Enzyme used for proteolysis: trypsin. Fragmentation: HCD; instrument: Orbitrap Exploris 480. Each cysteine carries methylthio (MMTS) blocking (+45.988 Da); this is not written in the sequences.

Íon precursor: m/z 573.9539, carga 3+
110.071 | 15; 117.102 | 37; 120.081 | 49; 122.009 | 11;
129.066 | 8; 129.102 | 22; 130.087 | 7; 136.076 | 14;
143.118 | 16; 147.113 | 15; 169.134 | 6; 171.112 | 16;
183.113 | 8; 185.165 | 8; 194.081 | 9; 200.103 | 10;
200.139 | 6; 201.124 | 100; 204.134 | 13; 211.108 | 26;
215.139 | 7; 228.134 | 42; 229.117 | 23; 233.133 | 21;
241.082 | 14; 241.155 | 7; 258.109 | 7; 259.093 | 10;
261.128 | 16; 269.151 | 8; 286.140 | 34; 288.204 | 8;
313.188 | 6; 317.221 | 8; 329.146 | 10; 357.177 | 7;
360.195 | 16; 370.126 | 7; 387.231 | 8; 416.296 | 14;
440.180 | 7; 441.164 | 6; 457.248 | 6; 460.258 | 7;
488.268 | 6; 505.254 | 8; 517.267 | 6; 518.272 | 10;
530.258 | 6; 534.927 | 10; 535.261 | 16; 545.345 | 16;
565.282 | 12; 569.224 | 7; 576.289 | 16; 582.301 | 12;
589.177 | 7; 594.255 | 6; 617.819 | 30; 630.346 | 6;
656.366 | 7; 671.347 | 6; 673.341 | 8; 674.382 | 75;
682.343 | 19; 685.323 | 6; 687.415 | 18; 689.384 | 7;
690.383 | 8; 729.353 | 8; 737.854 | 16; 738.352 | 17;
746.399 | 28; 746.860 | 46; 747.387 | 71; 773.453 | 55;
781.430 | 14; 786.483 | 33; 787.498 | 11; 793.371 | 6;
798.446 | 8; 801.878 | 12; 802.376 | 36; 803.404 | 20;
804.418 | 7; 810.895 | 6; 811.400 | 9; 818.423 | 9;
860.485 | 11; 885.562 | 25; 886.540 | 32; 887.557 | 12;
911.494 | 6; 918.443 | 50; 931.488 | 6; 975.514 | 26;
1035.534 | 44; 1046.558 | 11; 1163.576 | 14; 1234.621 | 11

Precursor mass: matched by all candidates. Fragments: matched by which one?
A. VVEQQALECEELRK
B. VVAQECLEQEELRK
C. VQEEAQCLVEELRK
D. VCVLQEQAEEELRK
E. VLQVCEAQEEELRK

C

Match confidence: 0.99
Explained peaks: 674.382: y(5), 773.453: y(6), 746.860: y(12)^2, 1035.534: y(8), 228.134: b(2), 802.376: y(13)-NH3^2, 886.540: y(7), 617.819: y(10)^2, 211.108: b(2)-NH3, 129.102: y(1)-H2O, 682.343: y(11)^2, 738.352: y(12)-NH3^2, 737.854: y(12)-H2O^2, 545.345: y(4), 147.113: y(1), 1163.576: y(9), 416.296: y(3), 801.878: y(13)-H2O^2, 582.301: y(9)^2, 1234.621: y(10), 329.146: internal EAQ, 518.272: y(8)^2, 811.400: y(13)^2 13C, 673.341: y(11)-H2O^2, 387.231: y(6)^2, 130.087: y(1)-NH3, 357.177: b(3), 656.366: y(5)-H2O, 200.139: a(2), 810.895: y(13)^2, 685.323: b(6)